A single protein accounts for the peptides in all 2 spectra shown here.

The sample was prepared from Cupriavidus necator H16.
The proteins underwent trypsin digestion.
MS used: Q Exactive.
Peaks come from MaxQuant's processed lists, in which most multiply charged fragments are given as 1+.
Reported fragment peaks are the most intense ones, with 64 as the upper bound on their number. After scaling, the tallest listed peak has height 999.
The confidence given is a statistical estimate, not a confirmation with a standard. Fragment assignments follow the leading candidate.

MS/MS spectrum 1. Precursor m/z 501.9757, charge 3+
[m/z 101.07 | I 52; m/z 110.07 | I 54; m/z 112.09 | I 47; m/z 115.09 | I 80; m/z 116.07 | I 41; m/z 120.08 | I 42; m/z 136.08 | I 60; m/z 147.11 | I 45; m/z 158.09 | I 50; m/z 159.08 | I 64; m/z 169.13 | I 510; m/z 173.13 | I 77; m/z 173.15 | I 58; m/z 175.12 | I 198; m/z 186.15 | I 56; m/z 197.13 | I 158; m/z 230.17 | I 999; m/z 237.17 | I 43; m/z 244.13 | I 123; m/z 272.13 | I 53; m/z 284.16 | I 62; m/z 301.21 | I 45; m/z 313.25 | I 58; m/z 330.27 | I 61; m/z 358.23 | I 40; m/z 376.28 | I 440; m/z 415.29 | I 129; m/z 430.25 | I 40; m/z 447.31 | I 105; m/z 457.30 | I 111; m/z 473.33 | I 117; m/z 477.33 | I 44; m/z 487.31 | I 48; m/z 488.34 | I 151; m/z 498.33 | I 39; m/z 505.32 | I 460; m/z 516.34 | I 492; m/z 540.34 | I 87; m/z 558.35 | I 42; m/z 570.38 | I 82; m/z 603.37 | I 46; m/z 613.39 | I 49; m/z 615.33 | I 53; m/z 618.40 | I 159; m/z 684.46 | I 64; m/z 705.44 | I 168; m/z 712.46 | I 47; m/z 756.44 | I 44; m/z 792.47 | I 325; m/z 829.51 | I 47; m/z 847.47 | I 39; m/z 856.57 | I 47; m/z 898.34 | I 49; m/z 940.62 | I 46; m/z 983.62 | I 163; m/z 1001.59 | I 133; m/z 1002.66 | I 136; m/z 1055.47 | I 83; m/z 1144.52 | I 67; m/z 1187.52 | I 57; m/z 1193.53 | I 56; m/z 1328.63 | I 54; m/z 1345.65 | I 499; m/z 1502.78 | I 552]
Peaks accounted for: 376.28 y1+ +K[+229.1629], 505.32 y2+ +E, 618.40 y3+ +I, 705.44 y4+ +S, 792.47 y5+ +S, 159.08 b2+ +TG, 516.34 b3+ +K[+229.1629], 613.39 b4+ +P, 712.46 b5+ +V, 487.31 y2-H2O+, 498.33 b3-H2O+, 488.34 a3+, 684.46 a5+, 284.16 internal PVS, 230.17 tag ion
Matches:
1. TGK[+229.1629]PVSSIEK[+229.1629] 0.99

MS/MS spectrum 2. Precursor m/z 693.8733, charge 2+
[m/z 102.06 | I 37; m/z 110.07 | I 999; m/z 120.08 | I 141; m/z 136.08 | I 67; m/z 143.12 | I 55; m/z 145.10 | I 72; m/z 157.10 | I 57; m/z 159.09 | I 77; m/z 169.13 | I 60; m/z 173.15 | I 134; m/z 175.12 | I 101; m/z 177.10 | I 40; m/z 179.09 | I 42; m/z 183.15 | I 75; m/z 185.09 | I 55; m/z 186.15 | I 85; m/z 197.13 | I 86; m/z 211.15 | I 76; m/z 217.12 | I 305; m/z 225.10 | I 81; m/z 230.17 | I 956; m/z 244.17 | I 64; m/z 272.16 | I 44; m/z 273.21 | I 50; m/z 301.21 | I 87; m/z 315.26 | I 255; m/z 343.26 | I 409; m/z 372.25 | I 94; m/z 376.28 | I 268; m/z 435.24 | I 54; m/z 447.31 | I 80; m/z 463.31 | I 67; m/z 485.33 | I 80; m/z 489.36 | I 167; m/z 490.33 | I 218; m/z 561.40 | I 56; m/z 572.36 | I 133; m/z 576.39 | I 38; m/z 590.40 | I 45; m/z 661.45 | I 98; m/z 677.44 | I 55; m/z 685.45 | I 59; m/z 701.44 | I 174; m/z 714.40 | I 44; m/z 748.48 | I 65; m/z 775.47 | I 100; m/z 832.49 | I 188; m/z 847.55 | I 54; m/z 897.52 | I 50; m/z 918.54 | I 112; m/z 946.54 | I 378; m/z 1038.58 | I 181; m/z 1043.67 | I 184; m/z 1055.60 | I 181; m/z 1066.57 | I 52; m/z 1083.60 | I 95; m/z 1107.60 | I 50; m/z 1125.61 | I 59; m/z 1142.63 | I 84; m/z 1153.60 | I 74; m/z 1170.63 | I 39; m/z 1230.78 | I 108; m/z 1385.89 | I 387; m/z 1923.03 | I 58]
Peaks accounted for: 217.12 y2+ +PT, 343.26 b1+ +[+229.1629]-L, 490.33 b2+ +F, 775.47 b4+ +VW, 832.49 b5+ +G, 946.54 b6+ +N, 1083.60 b7+ +H, 1170.63 b8+ +S, 102.06 y1-H2O+, 1066.57 b7-NH3+, 1153.60 b8-NH3+, 315.26 a1+, 561.40 a3+, 918.54 a6+, 1055.60 a7+, 1142.63 a8+, 110.07 imm. H, 120.08 imm. F, 159.09 imm. W, 230.17 tag ion
Matches:
1. [+229.1629]-LFVWGNHSPT 0.99

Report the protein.
Malate dehydrogenase (mdh, Q0K8F5).

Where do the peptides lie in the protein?
TGKPVSSIEK (172-181), LFVWGNHSPT (182-191).

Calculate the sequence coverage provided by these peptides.
Together they cover 20 out of 327 residues (6%).